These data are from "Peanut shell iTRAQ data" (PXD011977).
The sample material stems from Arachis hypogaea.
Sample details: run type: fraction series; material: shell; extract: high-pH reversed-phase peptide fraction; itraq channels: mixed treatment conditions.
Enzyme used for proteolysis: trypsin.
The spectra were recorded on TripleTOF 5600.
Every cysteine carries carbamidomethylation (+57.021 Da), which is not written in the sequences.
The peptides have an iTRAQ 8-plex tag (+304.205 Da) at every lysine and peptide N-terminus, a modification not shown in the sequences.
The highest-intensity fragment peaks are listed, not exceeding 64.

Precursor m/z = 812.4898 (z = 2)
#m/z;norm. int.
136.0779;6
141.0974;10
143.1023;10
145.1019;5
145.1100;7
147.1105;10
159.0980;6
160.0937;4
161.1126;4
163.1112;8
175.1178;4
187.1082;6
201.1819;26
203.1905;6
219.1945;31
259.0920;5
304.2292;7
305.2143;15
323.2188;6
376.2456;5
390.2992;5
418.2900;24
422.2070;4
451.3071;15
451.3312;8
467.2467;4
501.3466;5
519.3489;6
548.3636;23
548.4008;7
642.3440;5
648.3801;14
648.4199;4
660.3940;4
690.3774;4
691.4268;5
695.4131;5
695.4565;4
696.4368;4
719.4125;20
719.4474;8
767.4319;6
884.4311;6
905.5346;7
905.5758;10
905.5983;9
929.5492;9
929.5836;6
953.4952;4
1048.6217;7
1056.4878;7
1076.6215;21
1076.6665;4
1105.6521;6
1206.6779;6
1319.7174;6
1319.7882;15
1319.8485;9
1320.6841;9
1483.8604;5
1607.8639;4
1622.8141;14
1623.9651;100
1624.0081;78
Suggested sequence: LTEAPIFPK
Estimated confidence: 99%
PTMs: only the fixed ones | Chemical formula: C63[13C]14H126N16[15N]2O19 | Calculated monoisotopic mass: 1622.9857 Da | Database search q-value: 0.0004 | Measured neutral mass: 1622.965 Da | Order not fixed by the main ion series: P5-I6
Peak identities: 390.2992 a(1) | 418.2900 b(1) | 451.3071 y(1) | 519.3489 b(2) | 548.3636 y(2) | 648.3801 b(3) | 691.4268 a(4) | 719.4125 b(4) | 905.5758 y(5) | 929.5492 b(6) | 1048.6217 a(7) | 1076.6215 b(7) | 1105.6521 y(7) | 1206.6779 y(8)